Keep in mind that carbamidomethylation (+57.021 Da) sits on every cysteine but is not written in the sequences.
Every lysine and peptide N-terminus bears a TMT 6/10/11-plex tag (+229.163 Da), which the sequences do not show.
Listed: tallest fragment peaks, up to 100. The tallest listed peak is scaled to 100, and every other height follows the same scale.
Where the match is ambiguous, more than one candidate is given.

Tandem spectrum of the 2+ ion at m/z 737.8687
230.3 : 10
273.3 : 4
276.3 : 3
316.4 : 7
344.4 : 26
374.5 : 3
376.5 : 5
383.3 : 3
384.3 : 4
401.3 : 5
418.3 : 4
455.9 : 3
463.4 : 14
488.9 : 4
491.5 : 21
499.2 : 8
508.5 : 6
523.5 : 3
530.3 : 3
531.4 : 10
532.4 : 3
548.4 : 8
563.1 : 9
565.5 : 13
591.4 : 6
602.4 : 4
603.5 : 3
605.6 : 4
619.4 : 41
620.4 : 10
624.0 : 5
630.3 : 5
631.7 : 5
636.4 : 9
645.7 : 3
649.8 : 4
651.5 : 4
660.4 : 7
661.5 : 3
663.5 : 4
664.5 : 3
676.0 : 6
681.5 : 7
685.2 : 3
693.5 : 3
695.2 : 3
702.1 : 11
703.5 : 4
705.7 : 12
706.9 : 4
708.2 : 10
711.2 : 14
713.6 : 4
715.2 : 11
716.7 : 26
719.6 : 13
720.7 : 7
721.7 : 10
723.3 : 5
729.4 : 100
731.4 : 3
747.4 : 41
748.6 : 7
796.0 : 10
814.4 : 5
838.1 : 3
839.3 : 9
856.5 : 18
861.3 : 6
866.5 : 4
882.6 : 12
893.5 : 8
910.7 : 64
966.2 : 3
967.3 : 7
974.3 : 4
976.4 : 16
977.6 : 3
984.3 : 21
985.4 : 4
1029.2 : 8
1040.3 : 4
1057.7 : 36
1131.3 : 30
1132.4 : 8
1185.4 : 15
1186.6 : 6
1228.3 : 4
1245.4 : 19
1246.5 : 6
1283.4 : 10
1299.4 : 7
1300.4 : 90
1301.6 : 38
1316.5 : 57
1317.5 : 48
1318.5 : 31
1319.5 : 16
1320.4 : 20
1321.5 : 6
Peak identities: 273.3 [y2-NH3]; 344.4 [b1]; 401.3 [y3-NH3]; 418.3 [y3]; 463.4 [a2]; 491.5 [b2]; 548.4 [y4-NH3]; 565.5 [y4]; 591.4 [a3]; 602.4 [b3-NH3]; 619.4 [b3]; 620.4 [b3 M+1]; 747.4 [b4]; 748.6 [b4 M+1]; 856.5 [y6]; 893.5 [b5-NH3]; 910.7 [b5]; 984.3 [y7]; 985.4 [y7 M+1]; 1057.7 [b6]; 1131.3 [y8]; 1132.4 [y8 M+1]; 1300.4 [b8]; 1301.6 [b8 M+1]
Likeliest peptide: NFQQYFQDR - very strong
Elemental formula: C64[13C]4H96N17[15N]O19
Calculated mass: 1473.7204 Da
Precursor mass error: +1.7 ppm
Bonds covered: 7 of 8
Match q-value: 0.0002
Neutral mass: 1473.723 Da
Order taken from the database: Q7-D8

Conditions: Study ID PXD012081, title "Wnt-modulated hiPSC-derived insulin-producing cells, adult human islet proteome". Species of origin: Homo sapiens. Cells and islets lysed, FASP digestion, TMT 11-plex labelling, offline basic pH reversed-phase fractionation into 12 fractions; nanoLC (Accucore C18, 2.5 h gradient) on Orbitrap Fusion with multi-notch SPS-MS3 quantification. The sample: run type: fraction series; material: hiPSC-derived pancreatic endocrine cells and adult pancreatic islets (mixed in TMT pool); extract: basic pH reversed-phase peptide fraction. Digestion protease: trypsin. Spectra were recorded on Orbitrap Fusion using CID fragmentation. Expect fragment mass errors of up to 0.5 m/z.